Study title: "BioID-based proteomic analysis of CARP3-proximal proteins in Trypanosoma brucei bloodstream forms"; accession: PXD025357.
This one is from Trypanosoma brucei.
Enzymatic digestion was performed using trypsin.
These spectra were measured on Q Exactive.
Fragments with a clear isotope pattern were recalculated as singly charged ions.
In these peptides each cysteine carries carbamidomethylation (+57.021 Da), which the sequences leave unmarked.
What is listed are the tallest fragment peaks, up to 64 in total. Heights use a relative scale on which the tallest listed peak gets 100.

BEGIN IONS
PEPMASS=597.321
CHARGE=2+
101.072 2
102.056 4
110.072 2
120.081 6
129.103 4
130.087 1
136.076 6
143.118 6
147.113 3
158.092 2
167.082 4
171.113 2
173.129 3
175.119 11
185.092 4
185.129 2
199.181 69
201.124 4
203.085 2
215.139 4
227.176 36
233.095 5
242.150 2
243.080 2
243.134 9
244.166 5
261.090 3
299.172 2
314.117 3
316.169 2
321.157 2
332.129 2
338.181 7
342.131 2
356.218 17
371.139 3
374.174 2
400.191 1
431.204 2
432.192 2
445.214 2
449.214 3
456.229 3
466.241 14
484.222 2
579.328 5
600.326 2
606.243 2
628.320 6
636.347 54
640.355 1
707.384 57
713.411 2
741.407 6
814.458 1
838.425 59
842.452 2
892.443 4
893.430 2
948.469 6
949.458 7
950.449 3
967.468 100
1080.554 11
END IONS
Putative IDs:
1. LLEMAGIQYR: 99%
PTMs: none; Matched intensity: 85%; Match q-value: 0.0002; Taxon: Trypanosoma brucei
Matched peaks: 101.072 = imm. Q; 102.056 = imm. E; 136.076 = imm. Y; 143.118 = int. GI-CO; 158.092 = y1-NH3; 171.113 = int. GI; 175.119 = y1; 199.181 = a2; 203.085 = int. MA; 215.139 = int. LE-CO; 227.176 = b2; 233.095 = int. EM-CO; 242.150 = int. IQ; 243.080 = int. EM-H2O; 243.134 = int. LE; 261.090 = int. EM; 299.172 = int. GIQ; 314.117 = int. EMA-H2O; 321.157 = y2-NH3; 332.129 = int. EMA; 338.181 = y2; 356.218 = b3; 374.174 = int. LEM; 445.214 = int. LEMA; 449.214 = y3-NH3; 466.241 = y3; 579.328 = y4; 636.347 = y5; 707.384 = y6; 838.425 = y7; 949.458 = y8-H2O; 950.449 = y8-NH3; 967.468 = y8; 1080.554 = y9